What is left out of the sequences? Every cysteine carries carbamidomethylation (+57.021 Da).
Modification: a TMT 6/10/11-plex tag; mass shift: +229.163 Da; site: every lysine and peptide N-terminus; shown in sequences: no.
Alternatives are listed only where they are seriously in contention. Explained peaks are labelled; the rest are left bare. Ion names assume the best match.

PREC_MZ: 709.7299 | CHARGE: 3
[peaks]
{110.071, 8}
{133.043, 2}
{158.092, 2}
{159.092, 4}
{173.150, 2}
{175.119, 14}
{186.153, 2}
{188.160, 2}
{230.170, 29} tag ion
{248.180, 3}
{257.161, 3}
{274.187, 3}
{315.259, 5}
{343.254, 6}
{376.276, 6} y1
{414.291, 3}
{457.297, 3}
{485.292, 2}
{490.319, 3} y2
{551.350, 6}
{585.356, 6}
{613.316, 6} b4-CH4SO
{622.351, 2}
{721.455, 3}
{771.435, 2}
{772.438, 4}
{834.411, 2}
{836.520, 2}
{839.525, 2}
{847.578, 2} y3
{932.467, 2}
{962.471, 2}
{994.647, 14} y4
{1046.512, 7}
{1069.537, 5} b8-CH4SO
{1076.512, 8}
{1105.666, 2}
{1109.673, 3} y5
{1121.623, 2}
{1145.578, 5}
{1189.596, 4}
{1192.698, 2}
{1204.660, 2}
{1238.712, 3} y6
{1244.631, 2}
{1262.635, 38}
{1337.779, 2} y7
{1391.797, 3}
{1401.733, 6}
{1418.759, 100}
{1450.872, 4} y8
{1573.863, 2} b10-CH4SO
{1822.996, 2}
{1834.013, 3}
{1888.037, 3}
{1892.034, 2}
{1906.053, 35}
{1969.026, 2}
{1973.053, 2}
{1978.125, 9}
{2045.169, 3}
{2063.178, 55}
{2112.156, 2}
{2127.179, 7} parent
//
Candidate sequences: {"GM(ox)QDLVEDFKNK": "75%", "SMQDVVEDFKNK": "15%"}
Different peptides fit this precursor.
Precursor neutral mass: 2126.168 Da

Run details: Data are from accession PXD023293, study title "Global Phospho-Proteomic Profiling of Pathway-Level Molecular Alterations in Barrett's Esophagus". The sample comes from Homo sapiens. Experimental condition: material: esophageal biopsy; multiplexed: Barrett's esophagus, paired adjacent normal and non-Barrett's control biopsies. The protein sample was treated with trypsin for digestion. Which instrument? Q Exactive HF-X. Where isotope peaks gave a fragment's charge, it was converted to its singly charged m/z.